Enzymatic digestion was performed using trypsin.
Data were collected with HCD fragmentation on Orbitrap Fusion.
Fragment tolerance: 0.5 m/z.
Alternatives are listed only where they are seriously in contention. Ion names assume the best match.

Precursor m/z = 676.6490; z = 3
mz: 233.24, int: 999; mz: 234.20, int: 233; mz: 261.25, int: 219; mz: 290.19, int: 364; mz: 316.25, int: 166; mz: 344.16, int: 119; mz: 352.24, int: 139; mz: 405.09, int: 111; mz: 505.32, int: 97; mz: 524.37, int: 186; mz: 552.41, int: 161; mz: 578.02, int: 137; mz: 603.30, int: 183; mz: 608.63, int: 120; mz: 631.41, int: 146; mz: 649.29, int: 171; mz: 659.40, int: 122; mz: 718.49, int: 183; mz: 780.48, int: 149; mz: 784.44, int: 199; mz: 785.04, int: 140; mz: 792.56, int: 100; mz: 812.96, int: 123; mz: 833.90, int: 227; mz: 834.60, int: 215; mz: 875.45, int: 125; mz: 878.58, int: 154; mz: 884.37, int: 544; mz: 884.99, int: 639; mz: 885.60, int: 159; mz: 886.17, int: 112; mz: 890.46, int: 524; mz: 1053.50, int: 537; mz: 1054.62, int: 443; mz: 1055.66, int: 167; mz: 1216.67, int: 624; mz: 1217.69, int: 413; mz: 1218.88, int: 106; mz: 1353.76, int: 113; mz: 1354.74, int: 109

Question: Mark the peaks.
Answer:
mz,ion
233.24,a(2)
261.25,b(2)
290.19,y(2)
344.16,b(3)-H2O
405.09,y(3)
603.30,y(5)
608.63,y(10)²⁺
718.49,y(6)
784.44,y(13)²⁺
833.90,y(14)²⁺
875.45,y(15)-H2O²⁺
884.37,y(15)²⁺
890.46,y(8)
1053.50,y(9)
1054.62,y(9) M+1
1216.67,y(10)
1217.69,y(10) M+1
1353.76,y(11)
1354.74,y(11) M+1

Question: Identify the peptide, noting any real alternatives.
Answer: FLTVDVHYYGDDVVDDR (99%)

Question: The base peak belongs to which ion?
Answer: The peak at m/z 233.24 is the ion a(2), which here means the first 2 residues (FL), charge 1+, minus CO.

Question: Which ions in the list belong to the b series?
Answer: b2.

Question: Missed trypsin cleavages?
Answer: Missed sites: 0.

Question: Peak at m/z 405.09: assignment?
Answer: The peak at m/z 405.09 is the ion y(3), which here means the last 3 residues (DDR), charge 1+.